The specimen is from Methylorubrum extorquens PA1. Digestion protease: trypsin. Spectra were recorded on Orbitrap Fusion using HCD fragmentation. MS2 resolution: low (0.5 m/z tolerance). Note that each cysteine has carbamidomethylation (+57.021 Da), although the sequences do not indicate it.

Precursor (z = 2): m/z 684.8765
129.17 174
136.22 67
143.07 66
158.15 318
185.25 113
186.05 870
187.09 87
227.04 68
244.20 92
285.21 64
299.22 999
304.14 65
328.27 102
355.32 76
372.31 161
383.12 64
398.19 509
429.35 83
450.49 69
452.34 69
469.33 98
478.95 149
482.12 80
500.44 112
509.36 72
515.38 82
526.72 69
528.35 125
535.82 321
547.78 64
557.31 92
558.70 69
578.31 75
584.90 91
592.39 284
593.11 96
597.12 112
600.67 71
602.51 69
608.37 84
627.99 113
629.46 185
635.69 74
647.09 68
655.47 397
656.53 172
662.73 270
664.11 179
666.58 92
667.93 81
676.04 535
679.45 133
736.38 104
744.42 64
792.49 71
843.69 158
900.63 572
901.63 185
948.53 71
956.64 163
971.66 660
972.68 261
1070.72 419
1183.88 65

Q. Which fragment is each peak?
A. b2 129.17 | b4 299.22 | b5 398.19 | b6-NH3 452.34 | b6 469.33 | b7-NH3 509.36 | y11++ 535.82 | prec-H2O++ 676.04 | y8 843.69 | y9 900.63 | y9 isotope 901.63 | y10 971.66 | y10 isotope 972.68 | y11 1070.72

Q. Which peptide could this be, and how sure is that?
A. GAVAVAGAMPSPRGK, 0.99

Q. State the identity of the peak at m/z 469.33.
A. The ion observed at m/z 469.33 is b6. It represents the first 6 residues (GAVAVA), charge 1+.